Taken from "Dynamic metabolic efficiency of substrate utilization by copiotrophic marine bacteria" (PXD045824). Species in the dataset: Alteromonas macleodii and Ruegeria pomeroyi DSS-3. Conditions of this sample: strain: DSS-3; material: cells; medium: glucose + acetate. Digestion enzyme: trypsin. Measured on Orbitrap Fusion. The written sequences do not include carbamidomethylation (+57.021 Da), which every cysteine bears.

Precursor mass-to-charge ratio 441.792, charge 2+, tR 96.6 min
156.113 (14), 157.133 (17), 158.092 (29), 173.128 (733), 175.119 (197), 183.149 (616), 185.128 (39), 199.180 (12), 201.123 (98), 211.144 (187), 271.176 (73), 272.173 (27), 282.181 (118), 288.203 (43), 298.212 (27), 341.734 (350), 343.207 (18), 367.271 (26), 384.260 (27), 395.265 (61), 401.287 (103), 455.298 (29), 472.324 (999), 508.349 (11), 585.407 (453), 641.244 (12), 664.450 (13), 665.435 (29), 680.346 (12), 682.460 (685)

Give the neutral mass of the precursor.
Mass (neutral) 881.569 Da, computed as (m/z − 1.00728) × 2.

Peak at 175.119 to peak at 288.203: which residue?
Measured gap 113.084 versus residue mass 113.084: a match to leucine or isoleucine (L/I).

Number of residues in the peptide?
Residue count: 8.

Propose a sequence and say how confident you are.
  SLPIALLR [99%]

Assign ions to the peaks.
y1 175.119, y2 288.203, y3 401.287, y4 472.324, y5 585.407, y6 682.460, y6^2 341.734, b2 201.123, y1-NH3 158.092, y2-NH3 271.176, y3-NH3 384.260, y4-NH3 455.298, y6-NH3 665.435, a2 173.128, int(IA-CO) 157.133, int(LP-CO) 183.149, int(IA) 185.128, int(LP) 211.144, int(PIA) 282.181, int(IAL) 298.212, int(LPIA) 395.265, int(PIALL) 508.349